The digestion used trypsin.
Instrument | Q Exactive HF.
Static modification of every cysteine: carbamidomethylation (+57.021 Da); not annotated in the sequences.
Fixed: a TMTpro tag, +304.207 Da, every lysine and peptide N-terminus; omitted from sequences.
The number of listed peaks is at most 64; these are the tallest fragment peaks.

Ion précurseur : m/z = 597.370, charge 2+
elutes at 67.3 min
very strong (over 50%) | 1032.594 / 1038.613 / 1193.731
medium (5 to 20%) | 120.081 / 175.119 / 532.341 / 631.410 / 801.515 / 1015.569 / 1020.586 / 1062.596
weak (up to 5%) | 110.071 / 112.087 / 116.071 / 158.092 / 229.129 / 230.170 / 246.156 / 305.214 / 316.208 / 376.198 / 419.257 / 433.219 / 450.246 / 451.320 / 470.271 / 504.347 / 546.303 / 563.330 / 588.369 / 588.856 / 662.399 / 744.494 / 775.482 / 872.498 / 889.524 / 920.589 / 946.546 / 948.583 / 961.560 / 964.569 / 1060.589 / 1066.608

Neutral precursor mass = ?
1192.725 Da, calculated as (m/z − 1.00728) × 2.

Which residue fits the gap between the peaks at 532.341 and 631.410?
The distance between the peaks is 99.069, which fits the residue mass of valine (V), 99.068.

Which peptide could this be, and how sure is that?
1) NIVIGFAR, 99%

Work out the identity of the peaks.
112.087 [Imm-R-NH3]; 120.081 [Imm-F]; 158.092 [y1-NH3]; 175.119 [y1]; 229.129 [y2-NH3]; 246.156 [y2]; 305.214 [tag ion]; 376.198 [y3-NH3]; 419.257 [b1]; 433.219 [y4-NH3]; 450.246 [y4]; 504.347 [a2]; 532.341 [b2]; 546.303 [y5-NH3]; 563.330 [y5]; 588.369 [precursor-H2O^2+]; 588.856 [precursor-NH3^2+]; 631.410 [b3]; 662.399 [y6]; 744.494 [b4]; 775.482 [y7]; 801.515 [b5]; 920.589 [a6]; 948.583 [b6]; 1193.731 [precursor]

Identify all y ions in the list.
y1, y2, y4, y5, y6 and y7.

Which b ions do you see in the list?
b1, b2, b3, b4, b5 and b6.

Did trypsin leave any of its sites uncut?
None were missed.

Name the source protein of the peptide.
Propionyl-CoA carboxylase beta chain, mitochondrial (Pccb, P07633), residues 341 to 348.